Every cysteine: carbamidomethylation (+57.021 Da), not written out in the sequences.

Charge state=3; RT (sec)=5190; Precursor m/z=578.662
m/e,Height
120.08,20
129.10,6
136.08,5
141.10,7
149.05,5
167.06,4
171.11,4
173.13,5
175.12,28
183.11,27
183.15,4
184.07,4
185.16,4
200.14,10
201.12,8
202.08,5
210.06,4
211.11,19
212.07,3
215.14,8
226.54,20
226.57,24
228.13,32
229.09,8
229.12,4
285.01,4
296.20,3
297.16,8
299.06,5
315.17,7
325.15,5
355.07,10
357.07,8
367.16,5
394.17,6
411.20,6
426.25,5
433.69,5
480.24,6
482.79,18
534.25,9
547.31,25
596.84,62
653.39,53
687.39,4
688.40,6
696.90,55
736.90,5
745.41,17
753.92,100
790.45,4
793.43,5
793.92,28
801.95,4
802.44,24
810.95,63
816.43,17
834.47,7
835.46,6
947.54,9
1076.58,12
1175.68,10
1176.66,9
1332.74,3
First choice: LNNSIVELFRPIYR (confidence 99%)
Modifications: none | Elemental formula: C80H128N22O21 | Share of listed intensity explained: 73% | Protein: AAA family ATPase (CBS1_00895, A0ABX5QPW9) | Protein positions: 41-54 | Species: Fervidobacterium changbaicum | Measured neutral mass: 1732.964 Da | Stretches of unproven order: F9-Y13
Fragment ions:
120.08: Imm-F
136.08: Imm-Y
173.13: int(SI-28)
175.12: y1
183.11: int(SI-18)
184.07: int(NS-18)
200.14: a2
201.12: int(SI)
202.08: int(NS)
211.11: b2-17
228.13: b2
229.09: int(NN)
229.12: int(VE)
297.16: int(NSI-18)
315.17: int(NSI)
325.15: b3-17
411.20: b4-18
426.25: y6^2
482.79: y7^2
547.31: y8^2
596.84: y9^2
653.39: y10^2
687.39: y5-17
696.90: y11^2
745.41: y12-17^2
753.92: y12^2
801.95: y13-18^2
802.44: y13-17^2
810.95: y13^2
834.47: y6-17
947.54: y7-17
1076.58: y8-17

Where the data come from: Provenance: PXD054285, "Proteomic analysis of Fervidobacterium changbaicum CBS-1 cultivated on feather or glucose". Species: Fervidobacterium changbaicum. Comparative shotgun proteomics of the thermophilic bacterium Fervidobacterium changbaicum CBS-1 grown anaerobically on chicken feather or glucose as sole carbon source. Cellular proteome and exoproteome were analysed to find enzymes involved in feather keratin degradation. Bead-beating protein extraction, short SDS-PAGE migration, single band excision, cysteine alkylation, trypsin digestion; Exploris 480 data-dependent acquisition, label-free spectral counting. Experimental condition: strain: CBS-1; genome: CP026721. Enzyme: trypsin. Instrument = Orbitrap Exploris 480.